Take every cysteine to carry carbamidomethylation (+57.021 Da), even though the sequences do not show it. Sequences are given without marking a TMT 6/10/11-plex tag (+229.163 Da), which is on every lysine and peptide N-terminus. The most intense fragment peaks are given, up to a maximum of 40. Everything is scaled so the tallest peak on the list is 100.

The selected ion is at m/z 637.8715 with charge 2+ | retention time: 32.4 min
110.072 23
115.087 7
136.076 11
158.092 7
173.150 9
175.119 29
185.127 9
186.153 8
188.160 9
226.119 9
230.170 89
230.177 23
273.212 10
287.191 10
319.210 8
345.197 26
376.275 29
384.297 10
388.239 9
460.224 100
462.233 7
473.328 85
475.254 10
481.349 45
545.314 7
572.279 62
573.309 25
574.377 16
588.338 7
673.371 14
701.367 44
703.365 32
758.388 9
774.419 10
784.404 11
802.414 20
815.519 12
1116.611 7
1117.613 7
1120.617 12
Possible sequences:
- DDIQTPK (prob. 0.99)
Chemical formula: C50[13C]8H97N11[15N]2O18; Calculated mass: 1273.7284 Da; Matched intensity: 56%; Species: Homo sapiens
Explained peaks:
| m/z | ion |
|---|---|
| 460.224 | b2 |
| 230.170 | whole tag |
| 473.328 | y2 |
| 701.367 | b4 |
| 376.275 | y1 |
| 345.197 | b1 |
| 573.309 | b3 |
| 802.414 | b5 |
| 574.377 | y3 |
| 673.371 | a4 |
| 815.519 | y5 |
| 784.404 | b5-H2O |
| 774.419 | a5 |
| 545.314 | a3 |

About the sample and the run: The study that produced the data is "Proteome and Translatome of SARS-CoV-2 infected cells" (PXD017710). Sample from Homo sapiens. Conditions of this sample: run type: fraction series; material: cells; fraction: 2. Proteins were proteolysed with trypsin. Which instrument and fragmentation? Q Exactive HF and HCD.